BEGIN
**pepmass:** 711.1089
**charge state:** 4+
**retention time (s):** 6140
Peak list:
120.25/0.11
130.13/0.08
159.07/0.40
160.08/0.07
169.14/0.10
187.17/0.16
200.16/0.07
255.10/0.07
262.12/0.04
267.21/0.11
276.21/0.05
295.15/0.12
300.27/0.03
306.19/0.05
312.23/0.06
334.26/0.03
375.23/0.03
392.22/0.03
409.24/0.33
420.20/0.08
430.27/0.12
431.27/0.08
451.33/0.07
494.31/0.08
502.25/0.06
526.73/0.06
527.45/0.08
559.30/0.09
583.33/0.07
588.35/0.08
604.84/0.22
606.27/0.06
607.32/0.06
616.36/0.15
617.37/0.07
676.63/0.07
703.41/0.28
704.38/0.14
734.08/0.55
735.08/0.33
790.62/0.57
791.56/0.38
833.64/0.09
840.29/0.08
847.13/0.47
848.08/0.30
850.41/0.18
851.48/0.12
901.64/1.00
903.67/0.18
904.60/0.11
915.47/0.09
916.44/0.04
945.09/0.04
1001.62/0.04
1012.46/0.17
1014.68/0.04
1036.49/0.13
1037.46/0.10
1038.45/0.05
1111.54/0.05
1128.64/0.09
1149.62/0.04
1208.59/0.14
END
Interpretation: RNETSVIDHIGEDLLIWFSGPGEEK
Conf.: confident
Also possible: none found
Chemical formula: C126H193N33O42
Monoisotopic mass: 2840.3981 Da
Precursor mass error: +3.0 ppm
Explained intensity: 44%
Protein's organism: Mus musculus
Labelled peaks: 120.25 [imm. F], 130.13 [y1-NH3], 159.07 [imm. W], 276.21 [y2], 526.73 [b9^2], 559.30 [y5], 583.33 [b10^2], 588.35 [b5], 616.36 [y6], 617.37 [y6 M+1], 676.63 [b12^2], 703.41 [y7], 704.38 [y7 M+1], 734.08 [b13^2], 790.62 [b14^2], 847.13 [b15^2], 850.41 [y8], 851.48 [y8 M+1], 903.67 [b16^2], 915.47 [b8], 916.44 [b8 M+1], 1036.49 [y9], 1037.46 [y9 M+1], 1149.62 [y10]

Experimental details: The biological material was derived from Mus musculus. Sample details: strain: Swiss; material: brain synaptic membrane fraction; time: postnatal day 15; extract: immunoprecipitation, on-bead tryptic digest. Peptides were generated by digestion with trypsin. Fragmentation was carried out by HCD, with Orbitrap Fusion Lumos as the instrument. Fragment masses are of low resolution, good to about 0.5 m/z.